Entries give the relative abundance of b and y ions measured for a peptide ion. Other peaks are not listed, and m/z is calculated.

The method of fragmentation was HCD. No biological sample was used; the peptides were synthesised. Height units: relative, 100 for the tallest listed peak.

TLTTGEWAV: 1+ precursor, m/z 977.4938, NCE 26
375.203 21 y3
603.298 80 b6
662.314 33 y6
763.362 27 y7
789.378 78 b7
860.415 100 b8

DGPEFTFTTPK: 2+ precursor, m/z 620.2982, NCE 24
147.113 1 y1
173.056 2 b2
244.166 23 y2
270.108 5 b3
345.213 12 y3
399.151 12 b4
421.226 1 y7++
446.261 6 y4
534.274 100 y9++
546.219 10 b5
562.785 9 y10++
593.329 14 y5
647.267 3 b6
694.377 39 y6
794.336 1 b7
841.445 35 y7
895.383 2 b8
970.488 8 y8
996.431 2 b9
1067.541 3 y9

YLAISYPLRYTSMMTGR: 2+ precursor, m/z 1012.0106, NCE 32
175.119 32 y1
232.140 7 y2
277.155 90 b2
333.188 4 y3
348.192 100 b3
461.276 9 b4
464.229 9 y4
548.308 6 b5
595.269 7 y5
656.829 19 y11++
682.301 8 y6
738.360 15 y12++
781.876 12 y13++
783.349 13 y7
838.418 9 y14++
873.937 11 y15++
946.412 24 y8
1077.609 7 b9
1312.650 5 y11
1341.720 4 b11
1559.793 9 b13
1562.745 5 y13
1690.833 7 b14
1791.881 3 b15
1848.902 9 b16

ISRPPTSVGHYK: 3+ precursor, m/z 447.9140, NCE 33
147.113 7 y1
201.123 2 b2
224.121 1 y3++
227.642 1 b4++
252.632 1 y4++
276.169 2 b5++
302.166 1 y5++
310.176 23 y2
326.692 1 b6++
345.682 1 y6++
357.224 6 b3
444.732 1 y8++
447.235 6 y3
454.277 4 b4
493.259 4 y9++
504.257 21 y4
516.783 1 b10++
571.309 11 y10++
603.325 8 y5
614.825 100 y11++
652.378 3 b6
690.357 14 y6
739.410 6 b7
791.405 4 y7
888.457 2 y8
895.500 3 b9
985.510 13 y9

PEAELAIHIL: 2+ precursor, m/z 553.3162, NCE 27
132.102 76 y1
227.103 42 b2
245.186 58 y2
298.140 16 b3
382.245 23 y3
427.182 12 b4
431.227 100 b8++
487.769 40 b9++
495.329 6 y4
540.266 7 b5
566.366 13 y5
611.304 24 b6
679.450 14 y6
724.388 24 b7
808.493 8 y7
879.530 44 y8
1008.572 18 y9

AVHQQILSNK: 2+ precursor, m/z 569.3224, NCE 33
147.113 31 y1
171.113 3 b2
261.156 19 y2
308.172 34 b3
348.188 32 y3
436.230 14 b4
461.272 25 y4
484.270 100 y8++
533.804 6 y9++
564.289 34 b5
574.356 13 y5
677.373 30 b6
702.414 18 y6
790.457 16 b7
830.473 32 y7
877.489 4 b8
967.532 19 y8
991.532 3 b9